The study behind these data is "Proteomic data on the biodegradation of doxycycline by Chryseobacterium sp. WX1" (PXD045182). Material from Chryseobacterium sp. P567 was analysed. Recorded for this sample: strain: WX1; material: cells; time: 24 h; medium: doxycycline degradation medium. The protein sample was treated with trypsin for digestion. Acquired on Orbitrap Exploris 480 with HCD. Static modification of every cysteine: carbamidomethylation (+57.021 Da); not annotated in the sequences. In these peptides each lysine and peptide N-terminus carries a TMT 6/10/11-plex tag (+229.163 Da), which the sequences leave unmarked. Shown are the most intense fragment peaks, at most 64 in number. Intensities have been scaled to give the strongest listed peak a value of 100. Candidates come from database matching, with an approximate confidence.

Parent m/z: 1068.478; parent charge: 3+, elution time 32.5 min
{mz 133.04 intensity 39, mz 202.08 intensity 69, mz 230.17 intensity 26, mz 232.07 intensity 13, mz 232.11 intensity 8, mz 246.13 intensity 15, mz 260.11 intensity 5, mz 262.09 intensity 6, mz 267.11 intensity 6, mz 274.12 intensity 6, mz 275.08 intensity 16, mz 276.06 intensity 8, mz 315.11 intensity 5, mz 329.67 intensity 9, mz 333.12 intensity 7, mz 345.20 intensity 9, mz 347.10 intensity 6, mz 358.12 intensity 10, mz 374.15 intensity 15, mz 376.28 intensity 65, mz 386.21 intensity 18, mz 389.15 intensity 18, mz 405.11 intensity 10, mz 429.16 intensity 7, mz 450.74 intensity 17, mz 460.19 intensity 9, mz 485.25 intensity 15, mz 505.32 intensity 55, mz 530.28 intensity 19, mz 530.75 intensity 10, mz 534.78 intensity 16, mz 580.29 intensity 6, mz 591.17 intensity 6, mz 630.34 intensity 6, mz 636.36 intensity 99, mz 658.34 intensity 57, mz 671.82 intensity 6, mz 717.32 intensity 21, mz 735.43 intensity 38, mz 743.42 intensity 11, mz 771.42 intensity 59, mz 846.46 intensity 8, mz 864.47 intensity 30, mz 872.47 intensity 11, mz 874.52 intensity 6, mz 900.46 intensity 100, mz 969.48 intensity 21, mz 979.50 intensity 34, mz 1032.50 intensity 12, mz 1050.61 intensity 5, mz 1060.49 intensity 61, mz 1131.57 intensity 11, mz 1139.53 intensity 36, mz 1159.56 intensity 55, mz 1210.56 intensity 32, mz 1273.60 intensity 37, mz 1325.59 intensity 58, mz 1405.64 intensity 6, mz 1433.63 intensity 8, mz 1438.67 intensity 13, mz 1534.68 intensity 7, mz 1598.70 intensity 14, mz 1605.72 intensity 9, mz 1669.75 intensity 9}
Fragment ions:
y1 +K	376.28
y2 +E	505.32
y3 +M	636.36
y4 +V	735.43
y5 +E	864.47
y6 +D	979.50
y7 +C	1139.53
y8 +A	1210.56
y9 +D	1325.59
y10 +I	1438.67
y11 +C	1598.70
y12 +A	1669.75
b1 +D	345.20
b3 +GQ	530.28
b4 +Q	658.34
b5 +L	771.42
b6 +E	900.46
b7 +C	1060.49
b8 +V	1159.56
b9 +N	1273.60
b10 +C	1433.63
b11 +T	1534.68
b12 +A	1605.72
y5-H2O	846.46
a4	630.34
a5	743.42
a6	872.47
a7	1032.50
a8	1131.57
a10	1405.64
internal AC	232.07
internal CV-CO	232.11
internal CI-CO	246.13
internal CV	260.11
internal CT	262.09
internal CI	274.12
internal NC	275.08
internal CD	276.06
internal CTA-H2O	315.11
internal CTA	333.12
internal DAC	347.10
internal CVN	374.15
internal ECV	389.15
internal CDE	405.11
internal ACID	460.19
imm. C(cam)	133.04
tag ion	230.17
Rank 1: DGQQLECVNCTACIDACDEVMEK
ID confidence: 99%
Next best: none found
Mods: only the fixed ones; Calculated mass: 3202.4115 Da; Explained intensity: 83%; Cleavages seen: 21 of 22; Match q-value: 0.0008; Order not fixed by the main ion series: G2-Q3